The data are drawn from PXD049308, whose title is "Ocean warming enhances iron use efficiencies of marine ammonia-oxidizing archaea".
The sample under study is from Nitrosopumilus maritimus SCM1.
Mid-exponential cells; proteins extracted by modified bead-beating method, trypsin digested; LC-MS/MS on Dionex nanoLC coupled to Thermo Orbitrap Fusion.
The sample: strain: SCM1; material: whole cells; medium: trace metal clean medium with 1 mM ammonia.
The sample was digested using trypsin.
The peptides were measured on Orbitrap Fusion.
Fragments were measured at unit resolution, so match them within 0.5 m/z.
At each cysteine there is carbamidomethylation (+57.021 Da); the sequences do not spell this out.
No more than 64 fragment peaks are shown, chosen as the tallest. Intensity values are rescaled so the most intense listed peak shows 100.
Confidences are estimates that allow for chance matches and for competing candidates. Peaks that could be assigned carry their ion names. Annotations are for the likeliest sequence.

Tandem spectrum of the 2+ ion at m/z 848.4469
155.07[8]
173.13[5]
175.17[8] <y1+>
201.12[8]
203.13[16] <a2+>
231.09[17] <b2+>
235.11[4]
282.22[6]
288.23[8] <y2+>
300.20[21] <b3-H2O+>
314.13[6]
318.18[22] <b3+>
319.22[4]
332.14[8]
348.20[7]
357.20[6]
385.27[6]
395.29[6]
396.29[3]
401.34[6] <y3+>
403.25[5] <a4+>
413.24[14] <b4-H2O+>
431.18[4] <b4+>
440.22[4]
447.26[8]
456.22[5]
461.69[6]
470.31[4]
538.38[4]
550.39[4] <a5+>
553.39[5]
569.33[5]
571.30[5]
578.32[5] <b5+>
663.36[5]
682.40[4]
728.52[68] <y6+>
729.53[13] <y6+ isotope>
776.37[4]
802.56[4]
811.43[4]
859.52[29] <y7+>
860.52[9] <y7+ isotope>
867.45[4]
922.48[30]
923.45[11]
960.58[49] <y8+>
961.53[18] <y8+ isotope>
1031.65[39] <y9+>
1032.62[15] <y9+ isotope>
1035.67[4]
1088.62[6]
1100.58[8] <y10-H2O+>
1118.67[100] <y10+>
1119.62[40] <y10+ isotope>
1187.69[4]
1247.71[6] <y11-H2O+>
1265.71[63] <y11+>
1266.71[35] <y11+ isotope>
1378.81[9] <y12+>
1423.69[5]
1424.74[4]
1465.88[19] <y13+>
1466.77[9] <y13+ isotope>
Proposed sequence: VMSLFSATMPTEILR
Match probability: 99%
Elemental formula: C75H126N18O22S2 | Monoisotopic mass: 1694.8735 Da | Backbone bonds with an ion: 11 of 14 | Protein match: DEAD/DEAH box helicase domain protein (Nmar_1182, A9A5S3) | Observed mass: 1694.879 Da | Order taken from the database: V1-M2, P10-E12